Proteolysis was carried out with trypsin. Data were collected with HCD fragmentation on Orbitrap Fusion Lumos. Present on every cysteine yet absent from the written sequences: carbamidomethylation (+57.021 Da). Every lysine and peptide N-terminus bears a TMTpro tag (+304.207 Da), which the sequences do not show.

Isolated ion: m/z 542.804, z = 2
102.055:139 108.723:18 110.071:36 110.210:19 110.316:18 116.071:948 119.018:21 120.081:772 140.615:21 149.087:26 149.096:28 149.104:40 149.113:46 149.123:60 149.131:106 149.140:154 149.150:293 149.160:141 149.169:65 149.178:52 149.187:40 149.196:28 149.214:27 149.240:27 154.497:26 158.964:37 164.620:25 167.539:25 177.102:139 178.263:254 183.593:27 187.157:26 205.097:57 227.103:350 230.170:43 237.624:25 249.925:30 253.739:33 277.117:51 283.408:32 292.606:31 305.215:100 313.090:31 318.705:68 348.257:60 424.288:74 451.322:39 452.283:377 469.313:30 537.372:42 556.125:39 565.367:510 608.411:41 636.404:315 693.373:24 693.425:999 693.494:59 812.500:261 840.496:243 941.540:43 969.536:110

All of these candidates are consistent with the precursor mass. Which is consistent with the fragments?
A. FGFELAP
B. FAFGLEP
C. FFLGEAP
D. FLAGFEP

FLAGFEP, candidate D. Matching the b and y ions to the spectrum gives 3 for A, 4 for B, 3 for C and 7 for D.

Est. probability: 98%
Fragment assignments:
102.055	immonium E
116.071	y1
120.081	immonium F
177.102	internal GF-CO
205.097	internal GF
227.103	y2-H2O
277.117	internal FE
305.215	intact tag
424.288	a1
452.283	b1
537.372	a2
565.367	b2
608.411	a3
636.404	b3
693.425	b4
812.500	a5
840.496	b5
941.540	a6
969.536	b6